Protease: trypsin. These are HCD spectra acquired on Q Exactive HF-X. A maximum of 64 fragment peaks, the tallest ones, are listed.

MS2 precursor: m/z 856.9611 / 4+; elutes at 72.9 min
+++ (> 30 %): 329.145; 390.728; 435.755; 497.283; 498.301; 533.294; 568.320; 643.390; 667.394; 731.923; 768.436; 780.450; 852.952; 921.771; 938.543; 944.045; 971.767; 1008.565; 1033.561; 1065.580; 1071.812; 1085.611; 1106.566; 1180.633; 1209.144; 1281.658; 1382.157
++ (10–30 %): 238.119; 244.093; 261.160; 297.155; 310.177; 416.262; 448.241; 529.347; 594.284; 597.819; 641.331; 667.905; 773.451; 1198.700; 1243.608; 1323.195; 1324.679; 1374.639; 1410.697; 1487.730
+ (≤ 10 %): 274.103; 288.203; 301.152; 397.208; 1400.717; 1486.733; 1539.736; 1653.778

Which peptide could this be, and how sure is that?
IRLDQDRLPIIEPVINEESEGIDHNIQIR (confidence 99%)

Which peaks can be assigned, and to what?
497.283 [b8-NH3 2+], 731.923 [b12 2+], 1008.565 [y8], 1065.580 [y9], 780.450 [y6], 533.294 [y9 2+], 1209.144 [b21 2+], 1281.658 [y11], 643.390 [y5], 498.301 [b4], 390.728 [y6 2+], 1180.633 [b20 2+], 1323.195 [b23 2+], 641.331 [y11 2+], 448.241 [y7 2+], 416.262 [y3], 529.347 [y4], 1410.697 [y12], 244.093 [int. DQ], 597.819 [y10 2+], 288.203 [y2], 1653.778 [y14], 274.103 [int. SEG], 1539.736 [y13]

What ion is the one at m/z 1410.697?
For m/z 1410.697, the assignment is y12: the last 12 residues (ESEGIDHNIQIR), charge 1+.